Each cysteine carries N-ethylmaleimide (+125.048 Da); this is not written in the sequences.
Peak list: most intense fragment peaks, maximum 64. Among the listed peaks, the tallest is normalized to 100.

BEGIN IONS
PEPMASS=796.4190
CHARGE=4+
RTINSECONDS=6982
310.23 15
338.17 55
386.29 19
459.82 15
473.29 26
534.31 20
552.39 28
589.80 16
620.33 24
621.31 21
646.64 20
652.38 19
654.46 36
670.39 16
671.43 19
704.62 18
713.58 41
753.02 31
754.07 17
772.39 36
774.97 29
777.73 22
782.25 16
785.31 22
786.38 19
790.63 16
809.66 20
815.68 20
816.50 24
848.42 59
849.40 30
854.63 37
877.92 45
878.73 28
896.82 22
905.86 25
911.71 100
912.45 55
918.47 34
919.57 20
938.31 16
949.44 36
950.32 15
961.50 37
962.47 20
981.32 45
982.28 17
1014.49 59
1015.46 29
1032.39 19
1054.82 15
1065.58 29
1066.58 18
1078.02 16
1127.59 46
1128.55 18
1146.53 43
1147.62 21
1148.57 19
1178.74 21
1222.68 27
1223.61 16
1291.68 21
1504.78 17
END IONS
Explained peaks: 552.39 is y4; 782.25 is y6; 848.42 is y21(3+); 905.86 is y23(3+); 981.32 is y25(3+); 620.33 is b11(2+); 896.82 is b16(2+); 877.92 is b23(3+); 338.17 is b3-17; 1222.68 is b11-17; 1223.61 is b11-17 isotope
Candidates:
1) QLLLTADDRVNPCIGGVILFHETLYEK (confidence 80%)
2) QLLLTADDRVNPCIGGVILFHETLYQK with an M+1 precursor (confidence 10%)
Another sequence also explains some of the peaks.

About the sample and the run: The study's record names Homo sapiens and Mus musculus. Experimental condition: extract: in-gel tryptic digest. The protease here was trypsin. These are HCD spectra acquired on Orbitrap Fusion Lumos. Fragments were measured at unit resolution, so match them within 0.5 m/z.